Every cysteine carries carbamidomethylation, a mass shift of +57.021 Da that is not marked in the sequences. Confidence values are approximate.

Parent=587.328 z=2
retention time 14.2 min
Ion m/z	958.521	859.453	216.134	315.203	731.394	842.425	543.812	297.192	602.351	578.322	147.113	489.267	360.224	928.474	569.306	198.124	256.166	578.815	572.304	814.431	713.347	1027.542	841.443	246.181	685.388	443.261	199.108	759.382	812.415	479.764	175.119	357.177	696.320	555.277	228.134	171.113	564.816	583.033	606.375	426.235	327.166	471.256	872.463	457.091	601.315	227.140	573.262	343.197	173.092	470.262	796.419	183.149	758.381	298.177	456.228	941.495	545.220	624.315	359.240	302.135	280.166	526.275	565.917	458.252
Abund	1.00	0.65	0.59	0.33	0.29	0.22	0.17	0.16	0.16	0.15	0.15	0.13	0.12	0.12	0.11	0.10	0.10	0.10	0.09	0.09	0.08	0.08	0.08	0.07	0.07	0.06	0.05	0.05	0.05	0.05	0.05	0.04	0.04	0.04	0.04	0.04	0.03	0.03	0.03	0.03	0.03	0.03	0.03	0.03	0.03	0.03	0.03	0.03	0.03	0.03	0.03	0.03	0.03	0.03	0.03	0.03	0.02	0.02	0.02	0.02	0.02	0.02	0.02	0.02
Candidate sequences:
* SKVQEIENVK	99%
Modifications: none
Molecular formula: C50H88N14O18
Calculated mass: 1172.6401 Da
Explained intensity: 84%
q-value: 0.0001
Source protein: Splicing factor Cactin (TGME49_244380, S8GPP8)
Location: 110-119
Order not shown by the fragments: none
Ion assignments:
y1+ 147.113
b2-H2O+ 198.124
b2-NH3+ 199.108
b2+ 216.134
internal VQ 228.134
y2+ 246.181
b3-H2O+ 297.192
b3-NH3+ 298.177
b3+ 315.203
b6++ 343.197
internal VQE 357.177
y3+ 360.224
b4-NH3+ 426.235
b4+ 443.261
b8-NH3++ 456.228
internal VQEI 470.262
y4-H2O+ 471.256
y8++ 479.764
y4+ 489.267
y9++ 543.812
b5-NH3+ 555.277
b5+ 572.304
parent-H2O++ 578.322
parent-NH3++ 578.815
y5+ 602.351
b6+ 685.388
y6+ 731.394
b7-H2O+ 796.419
b7+ 814.431
y7-H2O+ 841.443
y7-NH3+ 842.425
y7+ 859.453
b8+ 928.474
y8-NH3+ 941.495
y8+ 958.521
b9+ 1027.542

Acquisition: Organism(s): Toxoplasma gondii ME49. Biotinylated proteins enriched on streptavidin magnetic beads, separated by SDS-PAGE, in-gel reduced, alkylated and trypsin-digested; peptides analysed by LC-MS/MS on Orbitrap Astral and Orbitrap Eclipse. Conditions of this sample: extract: streptavidin enrichment of biotinylated proteins, in-gel tryptic digest. Proteolysis: trypsin.